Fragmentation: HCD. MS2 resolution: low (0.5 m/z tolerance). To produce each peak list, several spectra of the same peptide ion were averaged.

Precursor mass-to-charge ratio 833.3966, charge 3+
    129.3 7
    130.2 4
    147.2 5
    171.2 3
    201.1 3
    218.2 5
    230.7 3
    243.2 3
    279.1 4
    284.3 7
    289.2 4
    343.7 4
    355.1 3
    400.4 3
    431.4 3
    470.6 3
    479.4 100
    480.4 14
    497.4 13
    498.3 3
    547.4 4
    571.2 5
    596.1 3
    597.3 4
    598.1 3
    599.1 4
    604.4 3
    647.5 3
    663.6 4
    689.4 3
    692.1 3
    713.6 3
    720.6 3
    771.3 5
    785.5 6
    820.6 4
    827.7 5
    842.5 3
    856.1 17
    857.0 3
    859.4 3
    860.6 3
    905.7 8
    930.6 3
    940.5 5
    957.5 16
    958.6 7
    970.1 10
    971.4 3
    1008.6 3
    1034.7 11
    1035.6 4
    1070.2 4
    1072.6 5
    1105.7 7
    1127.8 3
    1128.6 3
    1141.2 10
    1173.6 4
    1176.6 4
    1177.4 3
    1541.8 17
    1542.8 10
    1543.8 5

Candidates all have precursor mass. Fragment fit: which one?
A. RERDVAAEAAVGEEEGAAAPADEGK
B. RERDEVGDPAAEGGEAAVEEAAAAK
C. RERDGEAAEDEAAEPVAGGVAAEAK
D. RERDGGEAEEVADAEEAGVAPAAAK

Candidate B, RERDEVGDPAAEGGEAAVEEAAAAK.

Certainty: 0.99
Ions assigned:
147.2 → y1
218.2 → y2
289.2 → y3
343.7 → b5++
431.4 → y5
479.4 → b8++
663.6 → b12++
689.4 → y7
692.1 → b13++
720.6 → b14++
785.5 → b6
856.1 → b17++
859.4 → y9
905.7 → b18++
930.6 → y10
940.5 → b8-NH3
957.5 → b8
958.6 → b8 isotope
970.1 → b19++
1034.7 → b20++
1070.2 → b21++
1105.7 → b22++
1141.2 → b23++
1173.6 → y13
1176.6 → b24++
1541.8 → y17
1542.8 → y17 isotope